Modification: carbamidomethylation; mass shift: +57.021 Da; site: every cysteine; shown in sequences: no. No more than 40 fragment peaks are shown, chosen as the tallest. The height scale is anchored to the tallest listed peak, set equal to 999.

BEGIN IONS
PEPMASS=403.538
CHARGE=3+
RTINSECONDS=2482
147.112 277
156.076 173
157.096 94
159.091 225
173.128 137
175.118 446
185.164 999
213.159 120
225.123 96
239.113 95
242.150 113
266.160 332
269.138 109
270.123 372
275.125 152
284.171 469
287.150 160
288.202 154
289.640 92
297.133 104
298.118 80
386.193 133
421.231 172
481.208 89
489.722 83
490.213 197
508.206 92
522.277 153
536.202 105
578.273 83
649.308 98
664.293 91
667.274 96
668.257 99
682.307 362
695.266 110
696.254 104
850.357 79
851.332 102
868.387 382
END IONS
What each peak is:
y(1) +K	147.11
y(2) +H	284.17
y(3) +H	421.23
y(4) +T	522.28
y(5) +C	682.31
y(6) +W	868.39
b(2) +VI	213.16
y(2)-18	266.16
y(5)-18	664.29
y(7)-18^2	489.72
y(7)-17^2	490.21
a(2)	185.16
int TH	239.11
int IQ	242.15
int HH	275.13
int CTHH	536.20
imm(W)	159.09
Rank 1: VIQWCTHHK (0.99)
Share of listed intensity explained: 58%
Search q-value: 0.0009
Protein match: S-phase kinase-associated protein 1 (SKP1, P63208)
Precursor neutral mass: 1207.592 Da

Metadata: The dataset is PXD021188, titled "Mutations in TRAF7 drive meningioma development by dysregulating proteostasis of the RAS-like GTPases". Organism(s): Homo sapiens. Sample conditions: material: primary meningeal cells; extract: tryptic digest, total proteome. Enzyme used for proteolysis: trypsin. The measurements were made on Q Exactive HF.